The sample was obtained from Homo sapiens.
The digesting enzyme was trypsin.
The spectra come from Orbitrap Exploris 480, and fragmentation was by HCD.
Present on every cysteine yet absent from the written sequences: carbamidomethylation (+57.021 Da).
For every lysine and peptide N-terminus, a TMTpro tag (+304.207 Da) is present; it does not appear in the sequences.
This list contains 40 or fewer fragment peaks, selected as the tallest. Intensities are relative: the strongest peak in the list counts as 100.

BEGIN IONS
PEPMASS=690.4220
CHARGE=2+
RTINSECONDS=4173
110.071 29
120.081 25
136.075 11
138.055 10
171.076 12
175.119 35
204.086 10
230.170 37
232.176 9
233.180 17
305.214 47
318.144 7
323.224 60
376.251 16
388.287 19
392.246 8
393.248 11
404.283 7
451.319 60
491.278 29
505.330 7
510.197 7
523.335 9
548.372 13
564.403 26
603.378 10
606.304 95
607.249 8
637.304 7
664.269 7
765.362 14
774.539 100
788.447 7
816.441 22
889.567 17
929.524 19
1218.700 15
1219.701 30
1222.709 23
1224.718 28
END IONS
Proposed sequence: ADDPLLK
Posterior probability: 0.50
Alternative assignments: ADDPIIK [0.50]
Mass alone cannot separate the I and L versions.
Fragment matches, taking the likeliest candidate: cleaved tag (305.214), b1 (376.251), y1 (451.319), b2 (491.278), y2 (564.403), b3 (606.304), y4 (774.539), a5 (788.447), b5 (816.441), y5 (889.567), b6 (929.524)